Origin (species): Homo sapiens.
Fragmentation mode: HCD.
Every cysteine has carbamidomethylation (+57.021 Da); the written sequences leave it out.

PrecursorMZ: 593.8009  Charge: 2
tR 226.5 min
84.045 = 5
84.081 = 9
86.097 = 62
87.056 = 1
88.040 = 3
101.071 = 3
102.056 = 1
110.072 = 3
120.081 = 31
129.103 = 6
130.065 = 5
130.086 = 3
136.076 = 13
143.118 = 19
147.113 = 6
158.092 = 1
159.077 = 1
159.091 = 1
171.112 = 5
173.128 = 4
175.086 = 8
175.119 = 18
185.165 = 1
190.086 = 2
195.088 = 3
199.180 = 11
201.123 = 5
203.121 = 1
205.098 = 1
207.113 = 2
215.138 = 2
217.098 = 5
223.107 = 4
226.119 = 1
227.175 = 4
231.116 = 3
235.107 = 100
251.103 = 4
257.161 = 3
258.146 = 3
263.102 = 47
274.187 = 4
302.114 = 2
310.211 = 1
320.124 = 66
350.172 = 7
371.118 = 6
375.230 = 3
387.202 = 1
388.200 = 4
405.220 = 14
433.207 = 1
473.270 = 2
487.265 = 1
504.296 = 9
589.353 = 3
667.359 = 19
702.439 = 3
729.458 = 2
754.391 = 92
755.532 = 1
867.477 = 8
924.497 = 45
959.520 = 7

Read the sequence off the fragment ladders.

The precursor, m/z 593.8009 with charge state 2+, has neutral mass 1185.587 Da.

The y-ion series, read from the C-terminus, with a start of 19.018 (water plus a proton):
y1 175.119: +156.101 = R
y2 274.187: +99.068 = V
y4 504.296: +230.109 = a gap that may be E + T, or M + V (this step gives no order)
y5 667.359: +163.063 = Y
y6 754.391: +87.032 = S
y7 867.477: +113.086 = L/I
y8 924.497: +57.020 = G
Gap between the last y ion and the whole peptide (MH+): 262.10 = a gap that may be D + F, or M + M (this step gives no order)

For the b series, read from the N-terminus and start from a proton (1.007):
b2 263.102: +262.095 = a gap that may be D + F, or M + M (this step gives no order)
b3 320.124: +57.022 = G
b4 433.207: +113.083 = L/I

Putting the steps together: <gap 262.095>GLSY<gap 230.109>VR. This is not a full sequence. Any L could be I.

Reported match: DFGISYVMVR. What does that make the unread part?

The gap of 262.095 is DF, calculated 262.095.
The gap of 230.109 is VM, calculated 230.109.
Calculated mass 1185.585 Da; observed 1185.587 Da.

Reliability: 0.99
Fragment ions: L/I immonium = 86.097 | a1 = 88.040 | F immonium = 120.081 | Y immonium = 136.076 | GI-CO internal = 143.118 | y1-NH3 = 158.092 | GI internal = 171.112 | IS-CO internal = 173.128 | y1 = 175.119 | IS internal = 201.123 | VM-CO internal = 203.121 | FG internal = 205.098 | SY-CO internal = 223.107 | VM internal = 231.116 | a2 = 235.107 | SY internal = 251.103 | y2-NH3 = 257.161 | GIS internal = 258.146 | b2 = 263.102 | y2 = 274.187 | b3-H2O = 302.114 | b3 = 320.124 | SYV internal = 350.172 | y3-NH3 = 388.200 | b4 = 433.207 | y4-NH3 = 487.265 | y4 = 504.296 | y5 = 667.359 | y6 = 754.391 | y7 = 867.477 | y8 = 924.497